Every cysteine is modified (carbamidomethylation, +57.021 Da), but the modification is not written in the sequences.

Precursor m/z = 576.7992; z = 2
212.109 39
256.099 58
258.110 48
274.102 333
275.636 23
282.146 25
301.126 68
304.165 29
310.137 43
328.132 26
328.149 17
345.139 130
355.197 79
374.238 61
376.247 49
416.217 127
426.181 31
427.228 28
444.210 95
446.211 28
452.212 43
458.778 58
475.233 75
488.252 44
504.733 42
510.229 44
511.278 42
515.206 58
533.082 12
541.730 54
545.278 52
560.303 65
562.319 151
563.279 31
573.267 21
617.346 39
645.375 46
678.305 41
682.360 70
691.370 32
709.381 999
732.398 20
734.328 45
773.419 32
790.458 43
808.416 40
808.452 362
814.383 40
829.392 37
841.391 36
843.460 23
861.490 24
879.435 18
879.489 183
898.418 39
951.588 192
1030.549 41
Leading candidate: SGEAVFSTGVAK [0.99]
Elemental formula: C50H81N13O18 | Monoisotopic mass: 1151.5823 Da | Matched intensity: 55% | Source protein: TonB-dependent receptor (CCNA_03248, A0A0H3CB68) | Residues: 44-55 | Taxon: Caulobacter vibrioides | Specificity: one end was not made by the enzyme | Residues the ladder does not order: S1-E3, G9-K12
Matched peaks: {"709.381": "y7", "808.452": "y8", "274.102": "b3", "879.489": "y9", "562.319": "y6", "345.139": "b4", "444.210": "b5", "355.197": "y7^2", "374.238": "y4", "678.305": "b7", "691.370": "y7-H2O", "573.267": "b6-H2O"}

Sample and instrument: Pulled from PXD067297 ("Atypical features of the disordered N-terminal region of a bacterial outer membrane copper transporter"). The biological material was derived from Caulobacter vibrioides NA1000. Recorded for this sample: strain: NA1000; medium: PYE. Proteins were proteolysed with trypsin. The peptides were measured on timsTOF Pro.